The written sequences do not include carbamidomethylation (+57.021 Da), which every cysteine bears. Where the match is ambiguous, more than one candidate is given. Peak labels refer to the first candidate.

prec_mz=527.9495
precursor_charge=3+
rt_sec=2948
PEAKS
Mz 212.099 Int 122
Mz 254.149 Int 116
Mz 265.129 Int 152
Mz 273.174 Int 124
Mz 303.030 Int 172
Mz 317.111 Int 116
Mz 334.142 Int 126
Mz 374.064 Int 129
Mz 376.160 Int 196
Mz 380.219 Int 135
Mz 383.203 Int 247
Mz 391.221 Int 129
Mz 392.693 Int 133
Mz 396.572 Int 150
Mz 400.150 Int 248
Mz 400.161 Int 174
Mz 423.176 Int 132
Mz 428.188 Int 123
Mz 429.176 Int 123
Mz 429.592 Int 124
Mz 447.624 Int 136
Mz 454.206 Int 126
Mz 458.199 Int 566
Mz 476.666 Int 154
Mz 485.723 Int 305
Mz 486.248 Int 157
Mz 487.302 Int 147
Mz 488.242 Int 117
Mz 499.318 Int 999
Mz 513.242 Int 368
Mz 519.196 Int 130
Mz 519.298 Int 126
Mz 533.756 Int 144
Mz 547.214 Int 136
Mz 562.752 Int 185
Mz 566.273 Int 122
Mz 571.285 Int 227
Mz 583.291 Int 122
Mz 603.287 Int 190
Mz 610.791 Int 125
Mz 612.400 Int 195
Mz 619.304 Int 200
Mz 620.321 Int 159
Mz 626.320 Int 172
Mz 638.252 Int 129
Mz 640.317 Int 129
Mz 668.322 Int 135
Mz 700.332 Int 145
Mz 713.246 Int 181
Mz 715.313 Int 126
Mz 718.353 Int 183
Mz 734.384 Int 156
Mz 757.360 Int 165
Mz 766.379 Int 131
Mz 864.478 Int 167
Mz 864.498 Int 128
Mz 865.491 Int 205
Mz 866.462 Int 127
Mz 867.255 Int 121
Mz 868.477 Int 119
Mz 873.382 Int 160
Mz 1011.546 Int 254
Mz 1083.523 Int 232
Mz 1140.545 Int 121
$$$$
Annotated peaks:
499.318: y5
612.400: y6
864.498: y8
1011.546: y9
458.199: b5
571.285: b6
718.353: b7
485.723: b9++
1083.523: b10
619.304: b12++
734.384: y14-NH3++
700.332: b7-H2O
254.149: int. PGV
513.242: int. IFHD
Proposed sequence: PGTAMIFHDIPGVVK (tentative)

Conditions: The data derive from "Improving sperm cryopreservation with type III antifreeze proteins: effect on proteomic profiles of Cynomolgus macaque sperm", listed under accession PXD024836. Sample details: organism: Macaca fascicularis; material: sperm. Proteolytic enzyme: trypsin. The instrument in this experiment was timsTOF Pro.